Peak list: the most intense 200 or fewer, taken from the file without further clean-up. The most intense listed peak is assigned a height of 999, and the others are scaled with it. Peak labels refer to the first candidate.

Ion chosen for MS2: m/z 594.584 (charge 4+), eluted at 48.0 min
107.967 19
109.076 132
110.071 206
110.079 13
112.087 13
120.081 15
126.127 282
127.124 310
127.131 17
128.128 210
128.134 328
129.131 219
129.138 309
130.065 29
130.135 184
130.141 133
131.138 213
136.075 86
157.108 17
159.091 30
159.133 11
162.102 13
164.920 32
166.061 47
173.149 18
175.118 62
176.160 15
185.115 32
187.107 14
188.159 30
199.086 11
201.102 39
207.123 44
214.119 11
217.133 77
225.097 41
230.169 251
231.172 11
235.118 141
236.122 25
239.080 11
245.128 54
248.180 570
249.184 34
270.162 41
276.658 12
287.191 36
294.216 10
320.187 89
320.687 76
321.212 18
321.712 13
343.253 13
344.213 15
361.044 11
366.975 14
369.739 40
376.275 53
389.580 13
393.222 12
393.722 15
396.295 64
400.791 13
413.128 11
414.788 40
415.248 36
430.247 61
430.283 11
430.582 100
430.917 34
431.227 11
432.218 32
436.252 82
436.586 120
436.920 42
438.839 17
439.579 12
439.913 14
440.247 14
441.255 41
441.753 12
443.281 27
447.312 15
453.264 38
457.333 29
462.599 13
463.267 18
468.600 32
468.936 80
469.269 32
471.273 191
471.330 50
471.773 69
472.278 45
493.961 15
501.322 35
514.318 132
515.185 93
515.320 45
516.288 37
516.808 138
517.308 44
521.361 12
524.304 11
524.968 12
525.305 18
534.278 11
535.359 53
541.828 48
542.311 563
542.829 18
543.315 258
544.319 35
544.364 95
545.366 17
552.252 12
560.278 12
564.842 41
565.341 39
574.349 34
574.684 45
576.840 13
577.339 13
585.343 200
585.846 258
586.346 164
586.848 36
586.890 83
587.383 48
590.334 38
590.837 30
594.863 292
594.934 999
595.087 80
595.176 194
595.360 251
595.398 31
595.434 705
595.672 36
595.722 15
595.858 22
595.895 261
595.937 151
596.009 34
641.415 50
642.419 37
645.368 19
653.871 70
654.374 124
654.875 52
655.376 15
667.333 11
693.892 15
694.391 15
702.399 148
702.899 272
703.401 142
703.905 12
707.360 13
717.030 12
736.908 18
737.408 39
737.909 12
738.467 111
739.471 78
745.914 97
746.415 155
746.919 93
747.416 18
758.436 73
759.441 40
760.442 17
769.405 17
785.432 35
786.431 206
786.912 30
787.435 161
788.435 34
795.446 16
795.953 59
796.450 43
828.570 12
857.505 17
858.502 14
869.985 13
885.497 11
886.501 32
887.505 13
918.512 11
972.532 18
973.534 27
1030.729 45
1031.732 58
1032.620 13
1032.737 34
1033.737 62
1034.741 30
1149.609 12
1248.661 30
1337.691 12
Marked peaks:
* 376.275 = y1
* 447.312 = y2
* 544.364 = y3
* 641.415 = y4
* 321.212 = y4++
* 738.467 = y5
* 369.739 = y5++
* 541.828 = y8++
* 585.343 = y9++
* 653.871 = y10++
* 436.252 = y10+++
* 702.399 = y11++
* 468.600 = y11+++
* 745.914 = y12++
* 795.446 = y13++
* 287.191 = b1
* 471.273 = b3
* 542.311 = b4
* 786.431 = b6
* 885.497 = b7
* 972.532 = b8
* 430.283 = y2-NH3
* 693.892 = y11-NH3++
* 736.908 = y12-H2O++
* 737.408 = y12-NH3++
* 453.264 = b3-H2O
* 524.304 = b4-H2O
* 443.281 = a3
* 514.318 = a4
* 758.436 = a6
* 857.505 = a7
* 431.227 = int(PFVS)
* 432.218 = int(SSTR)
* 110.071 = H immonium
* 112.087 = R-NH3 immonium
* 120.081 = F immonium
* 230.169 = intact tag
* 126.127 = reporter
* 127.124 = reporter
* 127.131 = reporter
* 128.128 = reporter
* 128.134 = reporter
* 129.131 = reporter
* 129.138 = reporter
* 130.135 = reporter
* 130.141 = reporter
* 131.138 = reporter
* 231.172 = intact tag 13C
* 321.712 = y4++ 13C
* 436.586 = y10+++ 13C
* 436.920 = y10+++ 13C2
* 472.278 = b3 13C
* 515.320 = a4 13C
* 543.315 = b4 13C
* 544.319 = b4 13C2
* 545.366 = y3 13C
* 585.846 = y9++ 13C
* 586.346 = y9++ 13C2
* 586.848 = y9++ 13C3
* 642.419 = y4 13C
* 694.391 = y11-NH3++ 13C
* 737.909 = y12-NH3++ 13C
* 739.471 = y5 13C
* 746.415 = y12++ 13C
* 746.919 = y12++ 13C2
* 747.416 = y12++ 13C3
* 759.441 = a6 13C
* 760.442 = a6 13C2
* 787.435 = b6 13C
* 788.435 = b6 13C2
* 858.502 = a7 13C
Candidates, best first:
- [+229.1629]-GPSAPFVSPHSSTRPPPAK[+229.1629] (firm)
Mods: a TMT 6/10/11-plex tag on the N-terminus and a TMT 6/10/11-plex tag on K19
Bond coverage: 14 of 18
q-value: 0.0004
From protein: 28S rRNA (cytosine-C(5))-methyltransferase (Nop2, Q922K7)
Position in protein: 760-778
Organism: Mus musculus
Measured neutral mass: 2374.307 Da
Order not fixed by the main ion series: P2-S3, P5-F6, S12-R14

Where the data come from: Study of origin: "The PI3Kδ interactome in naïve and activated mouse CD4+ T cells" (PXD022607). Source species: Mus musculus. Conditions of this sample: material: CD4+ T cell blasts; extract: streptavidin affinity purification; mixed: p110δ-AviTag vs control pull-down, unstimulated vs TCR-stimulated. Digestion was done with trypsin. MS2 spectra: HCD, acquired on Q Exactive Plus.